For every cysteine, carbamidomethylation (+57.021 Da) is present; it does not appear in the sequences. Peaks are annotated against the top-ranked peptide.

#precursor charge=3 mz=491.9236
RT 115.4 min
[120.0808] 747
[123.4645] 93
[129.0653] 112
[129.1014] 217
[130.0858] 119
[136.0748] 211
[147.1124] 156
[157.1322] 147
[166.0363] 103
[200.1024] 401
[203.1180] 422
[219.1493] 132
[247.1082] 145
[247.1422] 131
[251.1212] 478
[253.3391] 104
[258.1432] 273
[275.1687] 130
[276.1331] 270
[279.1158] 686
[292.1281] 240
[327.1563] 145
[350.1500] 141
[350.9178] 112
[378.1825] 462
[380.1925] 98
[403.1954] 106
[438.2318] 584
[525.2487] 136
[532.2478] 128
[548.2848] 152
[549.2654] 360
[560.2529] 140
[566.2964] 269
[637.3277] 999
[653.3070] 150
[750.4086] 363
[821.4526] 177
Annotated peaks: 147.1124 y1 +K | 275.1687 y2 +Q | 438.2318 y3 +Y | 566.2964 y4 +Q | 637.3277 y5 +A | 750.4086 y6 +L | 821.4526 y7 +A | 279.1158 b2 +FM | 378.1825 b3 +V | 525.2487 b4 +F | 653.3070 b5 +Q | 129.1014 y1-H2O | 130.0858 y1-NH3 | 258.1432 y2-NH3 | 549.2654 y4-NH3 | 251.1212 a2 | 200.1024 internal QA | 219.1493 internal VF-CO | 247.1422 internal VF | 276.1331 internal FQ | 292.1281 internal QY | 120.0808 immonium F | 136.0748 immonium Y
Peptide: FMVFQALAQYQK (prob. 99%)
Error: +0.2 ppm; Matched intensity: 78%; Backbone bonds with an ion: 10 of 11; Precursor neutral mass: 1472.749 Da; Peptide ends: one end was not made by the enzyme

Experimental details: This one is from Homo sapiens. Recorded for this sample: material: L-PRF conditioned medium; extract: conditioned medium, 3 kDa ultrafiltration. Digested with trypsin. Spectra were recorded on LTQ Orbitrap Elite using HCD fragmentation.